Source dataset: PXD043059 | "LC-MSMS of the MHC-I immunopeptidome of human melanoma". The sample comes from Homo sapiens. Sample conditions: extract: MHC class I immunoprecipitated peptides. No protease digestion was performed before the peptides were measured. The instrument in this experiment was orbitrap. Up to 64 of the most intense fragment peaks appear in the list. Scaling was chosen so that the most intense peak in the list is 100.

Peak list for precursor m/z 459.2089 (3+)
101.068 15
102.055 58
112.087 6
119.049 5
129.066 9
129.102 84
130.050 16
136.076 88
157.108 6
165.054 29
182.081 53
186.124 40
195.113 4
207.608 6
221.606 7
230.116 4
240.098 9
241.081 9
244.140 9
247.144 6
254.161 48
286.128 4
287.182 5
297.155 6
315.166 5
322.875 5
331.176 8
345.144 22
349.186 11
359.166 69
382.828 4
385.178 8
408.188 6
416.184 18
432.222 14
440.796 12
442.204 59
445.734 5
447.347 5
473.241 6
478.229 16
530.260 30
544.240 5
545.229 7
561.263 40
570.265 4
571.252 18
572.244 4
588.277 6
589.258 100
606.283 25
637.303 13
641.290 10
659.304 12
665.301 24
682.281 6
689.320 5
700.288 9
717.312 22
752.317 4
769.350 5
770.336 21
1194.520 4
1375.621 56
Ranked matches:
1. RSDTEQEGKYY | 0.99
Modifications: none; Formula: C58H86N16O23; Calculated mass: 1374.6052 Da; Matched intensity: 61%; Bonds covered: 8 of 10; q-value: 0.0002; From protein: THO complex subunit 5 (THOC5, Q13769); Residues: 27-37; Residues whose order the peaks leave open: R1-S2, T4-E5
Annotated peaks: 182.081 (y1) | 345.144 (y2) | 473.241 (y3) | 530.260 (y4) | 659.304 (y5) | 244.140 (b2) | 359.166 (b3) | 589.258 (b5) | 717.312 (b6) | 1194.520 (b10) | 641.290 (y5-H2O) | 769.350 (y6-H2O) | 770.336 (y6-NH3) | 385.178 (y6-H2O^2) | 442.204 (b4-H2O) | 221.606 (b4-H2O^2) | 571.252 (b5-H2O) | 286.128 (b5-H2O^2) | 700.288 (b6-NH3) | 331.176 (a3) | 561.263 (a5) | 689.320 (a6) | 186.124 (GK internal) | 297.155 (EGK-H2O internal) | 315.166 (EGK internal) | 349.186 (GKY internal) | 478.229 (EGKY internal) | 102.055 (imm. E) | 112.087 (imm. R-NH3) | 136.076 (imm. Y)